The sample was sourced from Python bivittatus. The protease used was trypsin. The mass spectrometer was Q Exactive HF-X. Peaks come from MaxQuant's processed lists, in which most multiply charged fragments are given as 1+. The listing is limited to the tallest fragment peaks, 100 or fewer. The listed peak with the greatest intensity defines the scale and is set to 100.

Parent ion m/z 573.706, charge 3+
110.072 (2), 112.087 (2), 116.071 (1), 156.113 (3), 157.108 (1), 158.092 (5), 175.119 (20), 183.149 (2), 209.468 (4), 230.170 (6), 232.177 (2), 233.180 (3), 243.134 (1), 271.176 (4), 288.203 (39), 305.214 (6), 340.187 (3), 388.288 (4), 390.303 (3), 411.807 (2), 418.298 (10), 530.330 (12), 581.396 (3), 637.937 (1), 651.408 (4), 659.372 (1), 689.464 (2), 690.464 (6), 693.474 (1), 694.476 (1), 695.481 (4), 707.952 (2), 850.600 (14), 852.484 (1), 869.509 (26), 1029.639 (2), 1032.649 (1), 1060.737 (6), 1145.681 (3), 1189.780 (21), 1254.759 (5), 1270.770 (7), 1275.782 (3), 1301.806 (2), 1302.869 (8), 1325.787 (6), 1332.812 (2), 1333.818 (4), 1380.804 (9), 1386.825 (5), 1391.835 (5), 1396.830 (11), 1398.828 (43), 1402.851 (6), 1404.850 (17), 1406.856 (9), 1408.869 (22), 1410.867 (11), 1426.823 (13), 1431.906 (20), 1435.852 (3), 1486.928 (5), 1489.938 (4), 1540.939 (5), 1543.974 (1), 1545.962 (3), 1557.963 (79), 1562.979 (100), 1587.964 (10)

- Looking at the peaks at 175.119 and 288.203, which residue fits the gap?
  Between the peaks lies a gap of 113.084, matching leucine or isoleucine (L/I), for which the residue mass is 113.084.

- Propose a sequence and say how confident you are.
  1. [TMTpro]-LK[TMTpro]PLELELR (prob. 0.99)

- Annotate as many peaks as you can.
  175.119 y1, 288.203 y2, 530.330 y4, 659.372 y5, 869.509 y7, 1301.806 y8, 651.408 y8^2+, 418.298 b1, 850.600 b2, 1060.737 b4, 1189.780 b5, 1302.869 b6, 1431.906 b7, 157.108 y1-H2O, 158.092 y1-NH3, 271.176 y2-NH3, 852.484 y7-NH3, 390.303 a1, 340.187 int(PLE), 112.087 imm R-NH3, 305.214 tag ion